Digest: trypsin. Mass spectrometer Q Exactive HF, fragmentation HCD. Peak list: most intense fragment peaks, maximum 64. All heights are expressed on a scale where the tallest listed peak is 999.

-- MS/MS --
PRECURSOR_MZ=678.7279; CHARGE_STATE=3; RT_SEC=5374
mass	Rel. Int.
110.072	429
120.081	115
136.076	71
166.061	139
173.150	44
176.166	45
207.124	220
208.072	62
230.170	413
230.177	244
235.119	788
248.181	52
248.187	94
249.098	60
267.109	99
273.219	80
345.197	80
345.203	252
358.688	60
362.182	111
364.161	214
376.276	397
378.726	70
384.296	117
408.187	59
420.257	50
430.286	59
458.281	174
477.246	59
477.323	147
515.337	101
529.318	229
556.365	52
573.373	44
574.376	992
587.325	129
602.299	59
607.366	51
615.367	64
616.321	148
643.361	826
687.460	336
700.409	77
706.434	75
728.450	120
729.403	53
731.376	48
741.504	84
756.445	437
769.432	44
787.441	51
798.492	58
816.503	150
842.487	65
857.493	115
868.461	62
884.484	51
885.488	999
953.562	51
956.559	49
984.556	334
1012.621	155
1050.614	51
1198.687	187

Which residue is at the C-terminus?
Lysine [K].

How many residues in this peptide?
14 residues long.

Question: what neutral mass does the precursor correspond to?
Subtract 1.00728 from the m/z and multiply the result by 3: 2033.162 Da.

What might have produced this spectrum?
[TMT6plex]-DLANLEVPHELPTK[TMT6plex] [99%]

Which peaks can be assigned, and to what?
110.072 imm. H | 207.124 internal PH-CO | 230.170 cleaved tag | 235.119 internal PH | 249.098 internal HE-H2O | 267.109 internal HE | 345.197 b1 | 364.161 internal PHE | 376.276 y1 | 430.286 a2 | 458.281 b2 | 477.246 internal PHEL | 477.323 y2 | 529.318 b3 | 556.365 y3-H2O | 574.376 y3 | 615.367 a4 | 643.361 b4 | 687.460 y4 | 728.450 a5 | 756.445 b5 | 798.492 y5-H2O | 816.503 y5 | 857.493 a6 | 868.461 b6-NH3 | 885.488 b6 | 953.562 y6 | 956.559 a7 | 984.556 b7 | 1050.614 y7